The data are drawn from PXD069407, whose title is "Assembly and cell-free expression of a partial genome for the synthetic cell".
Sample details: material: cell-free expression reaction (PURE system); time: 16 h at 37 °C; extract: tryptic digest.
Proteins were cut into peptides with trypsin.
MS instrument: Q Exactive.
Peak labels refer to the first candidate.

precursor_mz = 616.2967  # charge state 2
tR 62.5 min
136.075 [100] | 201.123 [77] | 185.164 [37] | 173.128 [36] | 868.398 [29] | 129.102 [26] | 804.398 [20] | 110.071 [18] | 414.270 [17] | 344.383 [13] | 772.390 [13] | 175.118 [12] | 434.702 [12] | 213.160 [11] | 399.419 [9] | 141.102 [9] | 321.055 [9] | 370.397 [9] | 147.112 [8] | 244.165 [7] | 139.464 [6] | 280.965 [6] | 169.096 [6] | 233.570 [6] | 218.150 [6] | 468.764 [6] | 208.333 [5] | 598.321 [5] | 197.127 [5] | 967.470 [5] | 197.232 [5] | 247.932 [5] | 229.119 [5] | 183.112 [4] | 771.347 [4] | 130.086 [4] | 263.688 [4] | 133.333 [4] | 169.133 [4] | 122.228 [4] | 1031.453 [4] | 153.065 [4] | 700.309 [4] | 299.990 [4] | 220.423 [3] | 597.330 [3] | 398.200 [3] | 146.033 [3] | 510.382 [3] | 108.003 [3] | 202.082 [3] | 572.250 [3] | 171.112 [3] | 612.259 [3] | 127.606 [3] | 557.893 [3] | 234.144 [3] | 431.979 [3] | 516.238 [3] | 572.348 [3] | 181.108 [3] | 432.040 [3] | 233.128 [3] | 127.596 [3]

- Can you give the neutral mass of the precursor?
  1230.579 Da, calculated as (m/z − 1.00728) × 2.

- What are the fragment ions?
  immonium Y	136.075
b2	201.123
a2	173.128
y7	868.398
y7-CH4SO	804.398
y1	175.118
y7++	434.702
int(PA-CO)	141.102
int(PA)	169.096
b2-H2O	183.112
y6	771.347
y8	1031.453
y5	700.309
y4	572.250
y8++	516.238

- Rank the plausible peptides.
  SLYPAQM[+15.9949]YSR - 0.90

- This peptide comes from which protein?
  DNA polymerase (2, P03680, Bacillus phage), residues 252 to 261.

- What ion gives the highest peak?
  m/z 136.075: immonium Y, the immonium ion of tyrosine.

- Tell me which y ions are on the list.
  y1, y4, y5, y6, y7 and y8.